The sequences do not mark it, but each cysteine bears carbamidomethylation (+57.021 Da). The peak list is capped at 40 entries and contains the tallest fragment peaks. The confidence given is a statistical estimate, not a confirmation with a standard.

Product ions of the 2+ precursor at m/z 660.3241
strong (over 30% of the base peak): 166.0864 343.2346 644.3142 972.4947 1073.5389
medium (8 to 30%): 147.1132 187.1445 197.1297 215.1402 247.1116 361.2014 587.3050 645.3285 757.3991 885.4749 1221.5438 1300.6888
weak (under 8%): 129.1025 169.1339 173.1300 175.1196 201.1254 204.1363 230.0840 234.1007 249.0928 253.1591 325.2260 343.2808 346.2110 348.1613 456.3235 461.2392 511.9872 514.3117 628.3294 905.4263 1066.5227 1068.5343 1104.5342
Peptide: VM[+15.9949]TSQLGPEWR
ID confidence: 0.99
Mods: oxidation on M2
Chemical formula: C57H90N16O18S
Monoisotopic mass: 1318.6340 Da
Share of listed intensity explained: 49%
Cleavages seen: 8 of 10
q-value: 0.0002
Source protein: Atypical kinase COQ8B, mitochondrial-like (LOC113500061, A0A7E5W7P9)
Taxon: Trichoplusia ni
Stretches of unproven order: V1-M2, P8-E9
Explained peaks: 175.1196 [y1]; 247.1116 [b2]; 249.0928 [internal M[+15.9949]T]; 348.1613 [b3]; 361.2014 [y2]; 587.3050 [y4]; 628.3294 [precursor-CH4SO 2+]; 644.3142 [y5]; 757.3991 [y6]; 885.4749 [y7]; 972.4947 [y8]; 1073.5389 [y9]

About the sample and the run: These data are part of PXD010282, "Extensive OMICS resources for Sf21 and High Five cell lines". The study covers Spodoptera frugiperda and Trichoplusia ni. The proteins underwent trypsin digestion. These are deconvoluted peaks, so an ion of higher charge, the precursor included, can appear at its 1+ m/z.